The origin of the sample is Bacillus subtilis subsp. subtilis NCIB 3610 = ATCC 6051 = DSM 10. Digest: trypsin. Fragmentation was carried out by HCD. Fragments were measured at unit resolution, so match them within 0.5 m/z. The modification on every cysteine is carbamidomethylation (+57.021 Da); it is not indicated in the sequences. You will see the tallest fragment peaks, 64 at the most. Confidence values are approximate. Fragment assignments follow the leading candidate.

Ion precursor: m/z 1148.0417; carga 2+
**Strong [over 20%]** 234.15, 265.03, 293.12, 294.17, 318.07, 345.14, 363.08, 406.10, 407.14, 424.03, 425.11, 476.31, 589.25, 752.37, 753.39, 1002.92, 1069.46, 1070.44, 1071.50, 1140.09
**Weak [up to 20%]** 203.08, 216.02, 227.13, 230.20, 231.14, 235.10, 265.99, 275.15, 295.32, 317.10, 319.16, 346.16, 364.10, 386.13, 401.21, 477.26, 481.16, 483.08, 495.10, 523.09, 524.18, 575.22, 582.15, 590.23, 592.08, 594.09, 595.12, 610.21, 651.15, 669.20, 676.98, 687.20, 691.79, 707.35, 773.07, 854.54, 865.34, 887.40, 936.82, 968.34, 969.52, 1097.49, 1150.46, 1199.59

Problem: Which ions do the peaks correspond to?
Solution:
b2 293.12
y2 234.15
y4 476.31
b3 424.03
y9 1069.46
y3-H2O 345.14
a2 265.03
y3 363.08
y6 752.37
y5 589.25
b3-H2O 406.10
y4 13C 477.26
a5 582.15
y3 13C 364.10
b4 523.09
b2-H2O 275.15
y2-H2O 216.02
y5 13C 590.23
b5-H2O 592.08
b9 1097.49
b5 610.21
a4 495.10
b8 968.34

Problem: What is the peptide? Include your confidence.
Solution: EYMVSTKEEEPGYYLLESK (confidence 0.99)

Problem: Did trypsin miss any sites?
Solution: The peptide has 1, after K7.

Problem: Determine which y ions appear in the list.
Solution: y2, y3, y4, y5, y6 and y9.

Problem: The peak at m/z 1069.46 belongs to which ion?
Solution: Assignment for m/z 1069.46: y9, i.e. the last 9 residues (PGYYLLESK), charge 1+.

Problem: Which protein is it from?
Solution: Putative lipoprotein YvcA (yvcA, O06965), residues 60 to 78.